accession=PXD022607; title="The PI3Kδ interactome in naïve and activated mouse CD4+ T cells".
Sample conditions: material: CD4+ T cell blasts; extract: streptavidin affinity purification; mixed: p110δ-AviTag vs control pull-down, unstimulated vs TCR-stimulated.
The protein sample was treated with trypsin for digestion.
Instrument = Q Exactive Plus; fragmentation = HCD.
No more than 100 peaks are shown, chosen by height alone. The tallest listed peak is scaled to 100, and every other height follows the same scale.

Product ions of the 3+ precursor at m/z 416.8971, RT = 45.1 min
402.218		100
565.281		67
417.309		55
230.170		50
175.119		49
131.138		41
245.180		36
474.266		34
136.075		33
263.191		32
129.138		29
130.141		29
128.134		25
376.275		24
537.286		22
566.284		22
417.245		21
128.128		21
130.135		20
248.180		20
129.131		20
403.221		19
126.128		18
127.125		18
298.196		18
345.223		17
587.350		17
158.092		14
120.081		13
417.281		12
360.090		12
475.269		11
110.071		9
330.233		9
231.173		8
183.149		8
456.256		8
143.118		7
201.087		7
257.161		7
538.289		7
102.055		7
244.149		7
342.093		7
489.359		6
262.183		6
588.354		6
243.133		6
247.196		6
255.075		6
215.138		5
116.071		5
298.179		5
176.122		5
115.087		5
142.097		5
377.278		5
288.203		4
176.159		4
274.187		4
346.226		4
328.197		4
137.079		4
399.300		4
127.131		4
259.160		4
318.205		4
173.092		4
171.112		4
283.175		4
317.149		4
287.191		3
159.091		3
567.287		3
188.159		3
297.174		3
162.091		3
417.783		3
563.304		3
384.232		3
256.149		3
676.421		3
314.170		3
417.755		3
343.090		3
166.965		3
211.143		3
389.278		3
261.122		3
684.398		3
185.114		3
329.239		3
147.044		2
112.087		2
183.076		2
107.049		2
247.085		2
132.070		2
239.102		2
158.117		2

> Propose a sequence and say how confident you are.
[TMT6plex]-GDYPLEAVR (0.99)

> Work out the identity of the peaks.
402.22 (b2+), 565.28 (b3+), 230.17 (cleaved tag), 175.12 (y1+), 131.14 (reporter), 474.27 (y4+), 136.08 (imm(Y)), 129.14 (reporter), 130.14 (reporter), 128.13 (reporter), 537.29 (a3+), 566.28 (b3+ isotope), 128.13 (reporter), 130.14 (reporter), 129.13 (reporter), 403.22 (b2+ isotope), 126.13 (reporter), 127.13 (reporter), 345.22 (y3+), 587.35 (y5+), 158.09 (y1-NH3+), 475.27 (y4+ isotope), 231.17 (cleaved tag isotope), 183.15 (internal PL-CO), 456.26 (y4-H2O+), 143.12 (internal AV-CO), 201.09 (internal EA), 257.16 (y2-NH3+), 538.29 (a3+ isotope), 102.06 (imm(E)), 588.35 (y5+ isotope), 243.13 (internal LE), 215.14 (internal LE-CO), 176.12 (y1+ isotope), 274.19 (y2+), 346.23 (y3+ isotope), 328.20 (y3-NH3+), 137.08 (imm(Y) isotope), 127.13 (reporter), 173.09 (internal EA-CO), 171.11 (internal AV), 287.19 (b1+), 567.29 (b3+ 2nd isotope), 314.17 (internal LEA), 211.14 (internal PL), 261.12 (internal YP), 684.40 (y6+), 112.09 (imm(R-NH3)), 183.08 (internal EA-H2O)